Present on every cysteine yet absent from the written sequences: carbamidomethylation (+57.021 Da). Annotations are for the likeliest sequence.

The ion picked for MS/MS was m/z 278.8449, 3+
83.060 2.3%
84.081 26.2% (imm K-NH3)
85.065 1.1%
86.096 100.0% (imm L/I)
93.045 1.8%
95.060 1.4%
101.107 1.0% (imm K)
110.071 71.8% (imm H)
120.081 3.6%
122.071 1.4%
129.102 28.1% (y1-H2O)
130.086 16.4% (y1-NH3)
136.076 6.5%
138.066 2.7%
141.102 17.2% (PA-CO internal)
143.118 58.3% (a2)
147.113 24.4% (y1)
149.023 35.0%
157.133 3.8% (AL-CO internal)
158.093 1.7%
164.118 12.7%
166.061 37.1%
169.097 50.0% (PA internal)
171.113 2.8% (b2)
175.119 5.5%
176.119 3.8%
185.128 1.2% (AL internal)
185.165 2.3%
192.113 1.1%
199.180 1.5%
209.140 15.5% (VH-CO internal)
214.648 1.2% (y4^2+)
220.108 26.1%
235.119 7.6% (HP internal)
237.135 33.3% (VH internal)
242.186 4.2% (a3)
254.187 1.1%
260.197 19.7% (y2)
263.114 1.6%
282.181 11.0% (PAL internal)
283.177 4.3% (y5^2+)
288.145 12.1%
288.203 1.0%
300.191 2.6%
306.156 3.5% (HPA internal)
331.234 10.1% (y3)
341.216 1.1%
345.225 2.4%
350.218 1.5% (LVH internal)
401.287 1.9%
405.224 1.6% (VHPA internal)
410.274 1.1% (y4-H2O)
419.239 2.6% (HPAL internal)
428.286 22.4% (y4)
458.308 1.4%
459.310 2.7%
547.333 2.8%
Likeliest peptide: GLVHPALK (high)
Mods: none
Molecular formula: C39H67N11O9
Error: +0.7 ppm
Cleavages seen: 6 of 7
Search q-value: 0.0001
Species: Toxoplasma gondii
Neutral mass: 833.513 Da
Stretches of unproven order: G1-L2

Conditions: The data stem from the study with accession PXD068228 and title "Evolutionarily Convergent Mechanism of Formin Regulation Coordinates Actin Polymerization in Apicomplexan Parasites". In terms of species, the sample is from Toxoplasma gondii ME49. Experimental condition: strain: ME49; extract: in-gel tryptic digest. Protein cleavage by trypsin. Analysis was carried out on Orbitrap Eclipse.